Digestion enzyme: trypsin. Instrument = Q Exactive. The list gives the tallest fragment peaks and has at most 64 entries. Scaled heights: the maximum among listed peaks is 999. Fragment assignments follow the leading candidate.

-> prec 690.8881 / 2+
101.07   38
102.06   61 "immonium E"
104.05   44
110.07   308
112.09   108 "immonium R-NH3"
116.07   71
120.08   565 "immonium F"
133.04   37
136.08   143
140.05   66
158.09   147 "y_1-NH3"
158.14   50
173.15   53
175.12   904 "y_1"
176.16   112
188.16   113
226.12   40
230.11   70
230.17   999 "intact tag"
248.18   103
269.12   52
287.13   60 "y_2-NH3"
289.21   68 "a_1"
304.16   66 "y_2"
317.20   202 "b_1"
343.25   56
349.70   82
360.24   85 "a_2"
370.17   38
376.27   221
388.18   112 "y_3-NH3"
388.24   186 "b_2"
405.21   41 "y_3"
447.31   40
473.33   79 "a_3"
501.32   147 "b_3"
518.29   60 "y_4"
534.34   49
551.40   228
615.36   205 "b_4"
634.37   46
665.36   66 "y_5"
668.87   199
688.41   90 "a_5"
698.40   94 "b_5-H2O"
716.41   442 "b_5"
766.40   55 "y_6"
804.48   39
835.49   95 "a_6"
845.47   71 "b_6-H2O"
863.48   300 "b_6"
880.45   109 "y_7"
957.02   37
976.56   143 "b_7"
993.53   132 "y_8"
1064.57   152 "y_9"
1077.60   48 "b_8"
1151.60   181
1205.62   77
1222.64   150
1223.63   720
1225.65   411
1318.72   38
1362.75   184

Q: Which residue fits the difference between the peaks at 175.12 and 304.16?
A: Between the peaks lies a gap of 129.04, matching glutamate (E), for which the residue mass is 129.04.

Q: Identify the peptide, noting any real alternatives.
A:
  [+229.1629]-SALNTFLTER (99%)

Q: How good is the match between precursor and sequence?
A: Error in ppm: +0.3 (calculated m/z 690.8879).